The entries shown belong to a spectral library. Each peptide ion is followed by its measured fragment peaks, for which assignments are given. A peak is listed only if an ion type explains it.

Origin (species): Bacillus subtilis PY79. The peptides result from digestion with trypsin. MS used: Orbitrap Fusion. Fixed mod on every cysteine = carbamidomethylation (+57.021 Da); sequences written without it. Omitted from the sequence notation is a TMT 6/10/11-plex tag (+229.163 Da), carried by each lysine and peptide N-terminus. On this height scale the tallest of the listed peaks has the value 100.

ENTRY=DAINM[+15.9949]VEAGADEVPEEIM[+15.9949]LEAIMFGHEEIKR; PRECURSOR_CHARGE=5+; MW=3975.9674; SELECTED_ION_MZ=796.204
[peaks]
(102.0546, 7) (Imm-E),(120.0807, 20) (Imm-F),(175.1190, 12) (y1+),(199.1078, 10) (int PE-CO),(227.1026, 15) (int PE)
(229.1184, 9) (int VE),(230.1703, 21) (whole tag),(244.0930, 13) (int GAD),(245.0770, 16) (int DE),(315.1303, 6) (int AGAD)
(356.1458, 25) (int PEE),(416.2351, 13) (b2+),(469.2336, 7) (int PEEI),(529.3204, 22) (b3+),(643.3631, 70) (b4+)
(726.4004, 16) (b5-CH4SO+),(790.3982, 100) (b5+),(889.4634, 6) (b6+),(1018.5112, 6) (b7+),(1097.6278, 14) (y7+)
(1244.6954, 15) (y8+),(1375.7389, 36) (y9+),(1488.8276, 19) (y10+),(1559.8528, 32) (y11+),(1688.9012, 29) (y12+)
(1801.9854, 30) (y13+),(1885.0233, 26) (y14-CH4SO+),(1949.0217, 8) (y14+),(2353.2437, 36) (y18-CH4SO+)
ID confidence: 0.99